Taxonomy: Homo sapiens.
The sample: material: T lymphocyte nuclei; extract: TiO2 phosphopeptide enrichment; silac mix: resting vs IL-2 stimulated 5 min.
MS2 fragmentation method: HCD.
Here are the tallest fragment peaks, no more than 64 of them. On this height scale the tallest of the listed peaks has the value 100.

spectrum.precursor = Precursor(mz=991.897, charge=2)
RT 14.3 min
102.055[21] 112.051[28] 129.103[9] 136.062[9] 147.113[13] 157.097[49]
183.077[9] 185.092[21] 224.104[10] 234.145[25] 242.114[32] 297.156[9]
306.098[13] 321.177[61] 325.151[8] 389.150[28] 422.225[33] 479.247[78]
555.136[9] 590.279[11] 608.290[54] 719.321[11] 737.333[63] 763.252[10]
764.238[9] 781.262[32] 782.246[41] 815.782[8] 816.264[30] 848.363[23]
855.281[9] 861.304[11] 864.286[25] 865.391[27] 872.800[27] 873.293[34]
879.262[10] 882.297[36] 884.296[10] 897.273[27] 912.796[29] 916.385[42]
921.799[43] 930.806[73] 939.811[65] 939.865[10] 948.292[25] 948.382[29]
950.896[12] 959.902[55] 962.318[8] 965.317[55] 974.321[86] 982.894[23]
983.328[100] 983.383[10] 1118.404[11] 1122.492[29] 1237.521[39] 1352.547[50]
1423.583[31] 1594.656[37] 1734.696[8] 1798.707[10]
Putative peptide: SPGM[Oxidation]GNADDEQQEEGTSSK (confident)
PTMs: oxidation on M4
Molecular formula: C75H119N23O38S
Theoretical neutral mass: 1981.7807 Da
Matched intensity: 52%
Bond coverage: 16 of 18
Protein match: General transcription factor 3C polypeptide 4 (GTF3C4, Q9UKN8)
Residues: 611-629
Taxon: Homo sapiens
Neutral mass: 1981.779 Da
Assigned peaks: 479.247: y5; 737.333: y7; 321.177: y3; 959.902: parent-64^2+; 608.290: y6; 1352.547: y12; 157.097: a2; 916.385: y18-64^2+; 1237.521: y11; 1594.656: y15; 422.225: y4; 242.114: b3; 1423.583: y13; 1122.492: y10; 948.382: y18^2+; 389.150: b4; 865.391: y8; 234.145: y2; 982.894: parent-18^2+; 848.363: y8-17; 102.055: imm(E); 185.092: b2; 147.113: y1; 590.279: y6-18; 861.304: b9; 719.321: y7-18; 1118.404: b11; 224.104: b3-18; 1798.707: y17; 983.383: parent-17^2+; 939.865: y18-17^2+; 129.103: y1-18; 325.151: b4-64